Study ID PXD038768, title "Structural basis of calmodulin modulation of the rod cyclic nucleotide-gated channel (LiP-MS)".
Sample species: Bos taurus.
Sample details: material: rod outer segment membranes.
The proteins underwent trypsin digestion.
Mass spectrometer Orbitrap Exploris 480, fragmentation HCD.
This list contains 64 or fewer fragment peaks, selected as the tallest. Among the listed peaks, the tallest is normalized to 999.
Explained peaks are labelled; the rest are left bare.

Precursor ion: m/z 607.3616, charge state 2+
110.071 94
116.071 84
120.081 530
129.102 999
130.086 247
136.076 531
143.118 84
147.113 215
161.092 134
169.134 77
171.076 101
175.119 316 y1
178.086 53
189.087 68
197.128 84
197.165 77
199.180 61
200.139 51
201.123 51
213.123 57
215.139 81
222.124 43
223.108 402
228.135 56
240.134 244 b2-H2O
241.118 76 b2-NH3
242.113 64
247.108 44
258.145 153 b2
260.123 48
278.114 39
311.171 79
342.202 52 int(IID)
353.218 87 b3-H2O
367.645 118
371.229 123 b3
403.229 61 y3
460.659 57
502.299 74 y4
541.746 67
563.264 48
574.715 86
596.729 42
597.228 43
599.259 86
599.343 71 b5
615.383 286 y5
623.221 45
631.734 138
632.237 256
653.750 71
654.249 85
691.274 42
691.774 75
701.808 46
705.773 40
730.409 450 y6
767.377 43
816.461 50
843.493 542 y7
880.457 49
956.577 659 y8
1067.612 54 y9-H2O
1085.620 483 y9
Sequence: KEIIDLVLDR [possible, 50%]; else KELIDLVLDR [possible, 50%]
These differ only by I and L, which have the same mass.
Neutral mass: 1212.709 Da